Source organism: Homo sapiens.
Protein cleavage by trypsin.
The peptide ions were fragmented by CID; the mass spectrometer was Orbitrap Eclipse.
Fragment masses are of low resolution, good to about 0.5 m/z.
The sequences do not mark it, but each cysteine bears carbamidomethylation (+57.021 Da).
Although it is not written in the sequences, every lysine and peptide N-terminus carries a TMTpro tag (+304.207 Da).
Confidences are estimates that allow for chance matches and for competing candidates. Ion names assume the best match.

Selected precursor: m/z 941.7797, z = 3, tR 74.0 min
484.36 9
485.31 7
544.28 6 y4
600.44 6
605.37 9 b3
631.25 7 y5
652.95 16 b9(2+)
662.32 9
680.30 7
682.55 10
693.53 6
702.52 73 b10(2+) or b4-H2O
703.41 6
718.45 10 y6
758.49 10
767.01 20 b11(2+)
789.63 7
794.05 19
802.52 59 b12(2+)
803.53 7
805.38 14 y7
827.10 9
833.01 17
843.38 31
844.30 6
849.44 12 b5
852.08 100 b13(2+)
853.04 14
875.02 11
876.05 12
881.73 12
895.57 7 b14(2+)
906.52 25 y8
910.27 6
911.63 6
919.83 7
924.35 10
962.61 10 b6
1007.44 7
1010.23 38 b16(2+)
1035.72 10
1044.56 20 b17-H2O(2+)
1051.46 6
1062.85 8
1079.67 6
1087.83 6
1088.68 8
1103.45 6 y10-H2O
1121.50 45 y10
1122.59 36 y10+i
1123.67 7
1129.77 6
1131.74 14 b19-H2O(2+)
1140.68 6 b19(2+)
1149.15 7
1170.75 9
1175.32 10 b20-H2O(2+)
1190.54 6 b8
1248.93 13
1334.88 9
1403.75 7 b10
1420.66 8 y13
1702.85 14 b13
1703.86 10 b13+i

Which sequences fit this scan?
NSVDELNNNVEAVSQTSSSSFQY
ID confidence: 0.99
Alternatives: none

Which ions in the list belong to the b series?
b3, b5, b6, b8, b9, b10, b11, b12, b13, b14, b16 and b19.

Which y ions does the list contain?
y4, y5, y6, y7, y8, y10 and y13.